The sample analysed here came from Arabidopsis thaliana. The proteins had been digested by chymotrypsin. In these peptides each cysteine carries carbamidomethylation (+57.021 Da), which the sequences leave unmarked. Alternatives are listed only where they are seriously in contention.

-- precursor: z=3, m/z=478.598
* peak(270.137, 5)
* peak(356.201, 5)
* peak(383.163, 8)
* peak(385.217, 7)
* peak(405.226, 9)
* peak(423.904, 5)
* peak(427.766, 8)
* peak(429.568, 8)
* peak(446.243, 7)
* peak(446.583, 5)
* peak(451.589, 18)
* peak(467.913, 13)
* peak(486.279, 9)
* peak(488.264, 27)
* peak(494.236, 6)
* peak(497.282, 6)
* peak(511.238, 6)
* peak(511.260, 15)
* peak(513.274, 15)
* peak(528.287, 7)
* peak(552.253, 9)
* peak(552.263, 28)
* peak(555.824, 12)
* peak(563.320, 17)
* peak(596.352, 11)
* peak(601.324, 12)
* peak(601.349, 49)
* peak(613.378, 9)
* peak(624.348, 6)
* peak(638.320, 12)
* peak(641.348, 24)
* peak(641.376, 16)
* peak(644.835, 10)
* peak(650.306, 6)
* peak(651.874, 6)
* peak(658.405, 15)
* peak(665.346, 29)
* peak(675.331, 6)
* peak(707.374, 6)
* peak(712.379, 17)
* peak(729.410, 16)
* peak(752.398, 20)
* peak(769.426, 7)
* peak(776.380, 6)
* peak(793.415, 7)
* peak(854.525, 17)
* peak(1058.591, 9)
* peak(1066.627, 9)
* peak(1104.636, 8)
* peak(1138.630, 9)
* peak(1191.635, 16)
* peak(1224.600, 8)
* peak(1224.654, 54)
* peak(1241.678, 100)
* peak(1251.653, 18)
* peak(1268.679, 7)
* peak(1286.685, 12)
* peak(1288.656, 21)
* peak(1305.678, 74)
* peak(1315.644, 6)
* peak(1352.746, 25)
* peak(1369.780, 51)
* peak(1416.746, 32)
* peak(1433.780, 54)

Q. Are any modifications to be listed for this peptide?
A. Yes, it carries oxidation on M8.

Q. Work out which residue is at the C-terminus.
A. M, that is, methionine.

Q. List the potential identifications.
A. {"KNRELQLM[Oxidation]RVM": "95%"}

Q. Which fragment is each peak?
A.
mz,ion
1241.678,y10-CH4SO
1305.678,y10
601.349,y5-CH4SO
665.346,y5
552.263,y4
488.264,y4-CH4SO
1288.656,y10-NH3
752.398,b6-NH3
1191.635,y9
729.410,y6-CH4SO
641.376,b5
513.274,int. NREL
511.260,b4-NH3
644.835,y10-NH3(2+)
405.226,y3
613.378,a5
528.287,b4
769.426,b6
793.415,y6
385.217,b6(2+)
776.380,y6-NH3
624.348,b5-NH3

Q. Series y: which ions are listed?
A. y3, y4, y5, y6, y9 and y10.

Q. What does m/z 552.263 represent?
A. The ion y4 gives the peak at m/z 552.263; it corresponds to the last 4 residues (MRVM), charge 1+.

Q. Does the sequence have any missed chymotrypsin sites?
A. The count is 2, after L5 and L7.